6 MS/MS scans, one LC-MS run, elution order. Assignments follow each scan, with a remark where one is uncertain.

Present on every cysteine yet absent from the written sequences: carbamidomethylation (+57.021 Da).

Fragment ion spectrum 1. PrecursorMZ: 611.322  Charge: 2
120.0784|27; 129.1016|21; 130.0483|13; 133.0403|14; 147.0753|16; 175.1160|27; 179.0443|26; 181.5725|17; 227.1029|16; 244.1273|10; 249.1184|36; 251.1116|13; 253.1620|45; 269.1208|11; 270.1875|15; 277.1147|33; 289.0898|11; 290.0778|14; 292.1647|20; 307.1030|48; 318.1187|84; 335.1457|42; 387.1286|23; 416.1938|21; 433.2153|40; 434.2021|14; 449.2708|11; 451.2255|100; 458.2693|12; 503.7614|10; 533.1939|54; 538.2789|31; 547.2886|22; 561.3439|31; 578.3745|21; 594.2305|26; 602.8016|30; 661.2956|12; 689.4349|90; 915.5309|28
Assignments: y(1)-17 130.0483, imm. C(cam) 133.0403, y(1) 147.0753, b(2)-17 253.1620, b(2) 270.1875, y(2)-17 290.0778, y(2) 307.1030, int PEC 387.1286, b(7)-18^2 449.2708, b(7)^2 458.2693, y(4) 533.1939, b(8)^2 538.2789, b(4) 561.3439, parent-17^2 602.8016, y(5) 661.2956, b(5) 689.4349, b(7) 915.5309
Proposed peptides:
#1 LRYKKPECQ	0.95
Species: Homo sapiens | Observed mass: 1220.629 Da

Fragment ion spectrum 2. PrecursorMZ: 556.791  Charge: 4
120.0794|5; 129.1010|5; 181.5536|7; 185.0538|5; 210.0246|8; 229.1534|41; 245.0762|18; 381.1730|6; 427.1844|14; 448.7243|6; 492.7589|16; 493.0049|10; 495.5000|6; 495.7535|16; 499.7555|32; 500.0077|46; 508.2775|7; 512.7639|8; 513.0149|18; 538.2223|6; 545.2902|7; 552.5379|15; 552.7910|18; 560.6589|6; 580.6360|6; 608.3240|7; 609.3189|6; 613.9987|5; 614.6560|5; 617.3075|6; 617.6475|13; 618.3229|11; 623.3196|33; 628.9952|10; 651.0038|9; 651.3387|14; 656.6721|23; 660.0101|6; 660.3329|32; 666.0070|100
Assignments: none made
Proposed peptides: no reliable match
Observed mass: 2223.135 Da

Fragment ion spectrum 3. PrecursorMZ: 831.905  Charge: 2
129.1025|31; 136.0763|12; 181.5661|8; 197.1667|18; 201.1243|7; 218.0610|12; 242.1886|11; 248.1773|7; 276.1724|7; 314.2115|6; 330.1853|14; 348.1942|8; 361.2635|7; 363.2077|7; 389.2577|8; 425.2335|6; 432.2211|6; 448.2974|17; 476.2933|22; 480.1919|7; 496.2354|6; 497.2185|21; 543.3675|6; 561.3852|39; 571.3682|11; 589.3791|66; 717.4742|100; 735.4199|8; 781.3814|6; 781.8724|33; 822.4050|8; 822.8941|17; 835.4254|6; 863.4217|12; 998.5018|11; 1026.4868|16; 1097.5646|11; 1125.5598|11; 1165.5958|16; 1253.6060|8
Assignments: imm. Y 136.0763, parent-18^2 822.8941, y(8) 1026.4868, y(9) 1125.5598, y(10) 1253.6060
Proposed peptides:
#1 YFVQVRCNPFGIY	0.60
#2 none of these	0.40
Observed mass: 1661.795 Da

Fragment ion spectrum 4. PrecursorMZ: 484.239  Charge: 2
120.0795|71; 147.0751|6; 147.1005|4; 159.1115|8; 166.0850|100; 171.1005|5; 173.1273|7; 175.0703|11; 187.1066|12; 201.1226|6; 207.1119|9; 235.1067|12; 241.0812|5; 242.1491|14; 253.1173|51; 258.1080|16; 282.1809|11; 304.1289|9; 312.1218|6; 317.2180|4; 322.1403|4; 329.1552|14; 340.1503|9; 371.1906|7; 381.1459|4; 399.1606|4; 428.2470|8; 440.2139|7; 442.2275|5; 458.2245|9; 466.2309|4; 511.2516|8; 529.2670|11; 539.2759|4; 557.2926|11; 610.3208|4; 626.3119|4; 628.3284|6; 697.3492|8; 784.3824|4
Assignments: imm. F 120.0795, int SS-28 147.0751, a(2) 159.1115, y(1) 166.0850, int SL-28 173.1273, int SS 175.0703, b(2) 187.1066, int SL 201.1226, y(2)-18 235.1067, int LQ 242.1491, y(2) 253.1173, int QE 258.1080, b(3)-18 282.1809, y(3)-18 322.1403, y(3) 340.1503, int LQE 371.1906, b(4) 428.2470, int LQEA 442.2275, int SLQE 458.2245, b(5)-18 539.2759, b(5) 557.2926, b(6)-18 610.3208, b(6) 628.3284, b(7)-18 697.3492, b(8)-18 784.3824
Proposed peptides:
#1 VSLQEASSF	0.98
Species: Homo sapiens | Observed mass: 966.463 Da

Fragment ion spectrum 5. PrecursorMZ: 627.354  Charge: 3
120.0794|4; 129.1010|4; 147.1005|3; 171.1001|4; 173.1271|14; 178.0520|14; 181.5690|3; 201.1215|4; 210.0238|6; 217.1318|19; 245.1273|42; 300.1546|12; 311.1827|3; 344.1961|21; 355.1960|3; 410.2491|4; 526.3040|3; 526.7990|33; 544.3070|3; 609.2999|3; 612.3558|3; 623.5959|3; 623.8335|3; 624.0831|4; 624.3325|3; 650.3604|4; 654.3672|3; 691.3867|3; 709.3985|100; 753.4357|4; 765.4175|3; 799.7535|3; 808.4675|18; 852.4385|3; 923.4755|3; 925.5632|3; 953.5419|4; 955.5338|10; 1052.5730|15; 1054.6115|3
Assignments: none made
Proposed peptides: none found
Observed mass: 1879.040 Da

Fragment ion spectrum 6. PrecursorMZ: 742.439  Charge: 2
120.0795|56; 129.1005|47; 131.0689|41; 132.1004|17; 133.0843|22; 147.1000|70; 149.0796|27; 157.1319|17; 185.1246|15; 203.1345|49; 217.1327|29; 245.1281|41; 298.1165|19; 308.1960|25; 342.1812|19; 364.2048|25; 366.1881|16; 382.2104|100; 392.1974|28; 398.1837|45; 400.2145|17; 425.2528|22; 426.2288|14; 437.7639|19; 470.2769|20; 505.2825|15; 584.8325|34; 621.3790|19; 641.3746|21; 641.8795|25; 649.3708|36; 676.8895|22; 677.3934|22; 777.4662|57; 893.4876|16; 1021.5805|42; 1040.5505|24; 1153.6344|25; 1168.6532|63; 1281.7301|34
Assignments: imm. F 120.0795, y(1) 132.1004, int PPI 308.1960, int PPF 342.1812, int PFF 392.1974, b(8)^2 437.7639, b(4) 470.2769, int IPFF 505.2825, b(10)^2 584.8325, b(11)^2 641.3746, b(11)^2 isotope 641.8795, int PPFPPI 649.3708, b(12)^2 676.8895, b(12)^2 isotope 677.3934, b(7) 777.4662, b(9) 1021.5805, b(10) 1168.6532, b(11) 1281.7301
Proposed peptides:
#1 KPPFPPIPFFLAI	0.98
Species: Homo sapiens | Observed mass: 1482.863 Da

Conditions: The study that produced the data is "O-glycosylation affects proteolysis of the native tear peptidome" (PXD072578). The origin of the sample is Homo sapiens. Endogenous (native) tear fluid peptides were profiled to characterise circulating O-glycopeptides and how O-glycan proximity affects proteolytic cleavage. Tear fluid from two individual donors and one pooled sample was analysed label-free without enzymatic digestion. Experimental condition: material: tear fluid; extract: endogenous peptides (10 kDa filtrate). The workflow contained no protease digestion step. Acquisition: HCD on Orbitrap Eclipse.